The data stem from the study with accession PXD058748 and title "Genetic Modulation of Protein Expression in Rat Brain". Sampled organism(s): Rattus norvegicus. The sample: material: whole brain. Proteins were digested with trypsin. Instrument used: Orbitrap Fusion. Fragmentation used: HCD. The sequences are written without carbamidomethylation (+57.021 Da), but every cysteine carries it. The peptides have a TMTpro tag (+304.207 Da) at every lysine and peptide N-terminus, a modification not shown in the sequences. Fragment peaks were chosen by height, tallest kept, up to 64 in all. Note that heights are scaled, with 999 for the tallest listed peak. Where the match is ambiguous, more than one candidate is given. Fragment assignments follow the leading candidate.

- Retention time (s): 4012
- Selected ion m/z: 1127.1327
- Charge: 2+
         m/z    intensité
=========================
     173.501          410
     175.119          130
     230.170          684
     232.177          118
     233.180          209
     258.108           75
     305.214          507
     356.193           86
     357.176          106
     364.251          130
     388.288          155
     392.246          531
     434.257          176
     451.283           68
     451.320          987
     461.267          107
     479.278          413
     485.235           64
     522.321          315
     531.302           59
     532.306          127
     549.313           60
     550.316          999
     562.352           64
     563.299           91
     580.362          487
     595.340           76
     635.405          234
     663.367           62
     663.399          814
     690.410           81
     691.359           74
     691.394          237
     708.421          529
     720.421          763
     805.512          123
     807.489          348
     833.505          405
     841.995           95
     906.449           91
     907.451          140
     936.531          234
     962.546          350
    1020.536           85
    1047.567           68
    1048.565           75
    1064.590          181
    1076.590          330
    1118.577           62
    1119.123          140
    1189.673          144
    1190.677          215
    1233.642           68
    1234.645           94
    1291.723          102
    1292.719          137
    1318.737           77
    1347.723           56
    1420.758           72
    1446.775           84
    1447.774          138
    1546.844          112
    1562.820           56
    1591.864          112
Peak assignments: 451.320 y1; 580.362 y2; 708.421 y3; 807.489 y4; 936.531 y5; 1064.590 y6; 1291.723 y8; 1420.758 y9; 392.246 b1; 479.278 b2; 550.316 b3; 663.399 b4; 720.421 b5; 833.505 b6; 962.546 b7; 1076.590 b8; 1189.673 b9; 1446.775 b11; 562.352 y2-H2O; 690.410 y3-H2O; 691.394 y3-NH3; 1047.567 y6-NH3; 461.267 b2-H2O; 532.306 b3-H2O; 364.251 a1; 451.283 a2; 522.321 a3; 635.405 a4; 805.512 a6; 258.108 int. QE; 356.193 int. NIQ; 357.176 int. IEN; 485.235 int. ENIQ; 305.214 whole tag; 1048.565 y6-NH3 13C; 1292.719 y8 13C; 1447.774 b11 13C
Match: SSAIGIENIQEVQEK (99%)
Modified residues: only the fixed ones
Elemental formula: C85[13C]14H167N21[15N]4O33
Calculated monoisotopic mass: 2252.2509 Da
Precursor mass error: -0.0 ppm
Intensity explained: 74%
Cleavages seen: 14 of 14
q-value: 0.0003
Protein's organism: Rattus norvegicus
Precursor neutral mass: 2252.251 Da